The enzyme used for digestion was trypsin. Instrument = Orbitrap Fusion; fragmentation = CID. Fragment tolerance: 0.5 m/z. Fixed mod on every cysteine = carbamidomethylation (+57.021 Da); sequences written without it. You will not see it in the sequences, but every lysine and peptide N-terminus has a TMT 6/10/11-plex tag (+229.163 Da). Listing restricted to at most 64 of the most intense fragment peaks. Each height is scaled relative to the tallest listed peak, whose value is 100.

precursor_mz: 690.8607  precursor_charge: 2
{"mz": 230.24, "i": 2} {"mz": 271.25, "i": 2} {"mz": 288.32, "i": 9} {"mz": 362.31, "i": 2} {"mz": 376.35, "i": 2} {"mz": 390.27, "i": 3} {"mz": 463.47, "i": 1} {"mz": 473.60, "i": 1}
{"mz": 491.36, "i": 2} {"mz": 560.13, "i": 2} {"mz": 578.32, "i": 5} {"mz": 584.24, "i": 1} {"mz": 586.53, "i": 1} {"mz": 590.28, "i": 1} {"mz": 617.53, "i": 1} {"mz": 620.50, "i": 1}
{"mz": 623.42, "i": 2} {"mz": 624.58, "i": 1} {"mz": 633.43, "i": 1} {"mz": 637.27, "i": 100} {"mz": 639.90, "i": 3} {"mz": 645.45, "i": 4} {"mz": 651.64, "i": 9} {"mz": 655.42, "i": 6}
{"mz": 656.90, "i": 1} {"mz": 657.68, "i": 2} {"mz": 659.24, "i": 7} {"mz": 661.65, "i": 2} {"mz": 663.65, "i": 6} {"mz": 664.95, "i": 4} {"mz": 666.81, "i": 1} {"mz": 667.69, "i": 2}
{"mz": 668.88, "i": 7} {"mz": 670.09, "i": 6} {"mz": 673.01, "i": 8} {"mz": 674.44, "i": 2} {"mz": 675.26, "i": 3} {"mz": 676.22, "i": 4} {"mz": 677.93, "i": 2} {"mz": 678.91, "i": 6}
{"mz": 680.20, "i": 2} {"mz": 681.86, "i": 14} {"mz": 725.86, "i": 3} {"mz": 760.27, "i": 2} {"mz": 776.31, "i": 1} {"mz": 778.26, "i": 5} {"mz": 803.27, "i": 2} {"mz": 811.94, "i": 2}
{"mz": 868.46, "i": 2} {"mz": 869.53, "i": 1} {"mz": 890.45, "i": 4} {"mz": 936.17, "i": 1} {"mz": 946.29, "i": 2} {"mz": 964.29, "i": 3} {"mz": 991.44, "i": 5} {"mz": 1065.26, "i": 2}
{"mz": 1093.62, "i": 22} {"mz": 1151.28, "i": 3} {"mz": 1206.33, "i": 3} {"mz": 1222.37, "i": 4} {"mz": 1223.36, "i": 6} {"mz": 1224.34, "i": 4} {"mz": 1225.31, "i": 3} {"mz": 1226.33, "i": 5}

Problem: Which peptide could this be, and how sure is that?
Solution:
* CTSISWELR (confident, 99%)

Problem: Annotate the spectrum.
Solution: 1093.62 = b7, 681.86 = precursor-H2O++, 288.32 = y2, 991.44 = y8, 578.32 = b3, 778.26 = b5, 890.45 = y7, 964.29 = b6, 390.27 = b1, 560.13 = b3-H2O

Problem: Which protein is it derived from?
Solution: GPI-anchor transamidase component PIGT (PIGT, Q969N2), residues 231 to 239.

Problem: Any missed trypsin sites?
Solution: No site was missed.

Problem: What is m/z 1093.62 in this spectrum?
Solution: The ion at m/z 1093.62 is b7, corresponding to the first 7 residues (CTSISWE), charge 1+.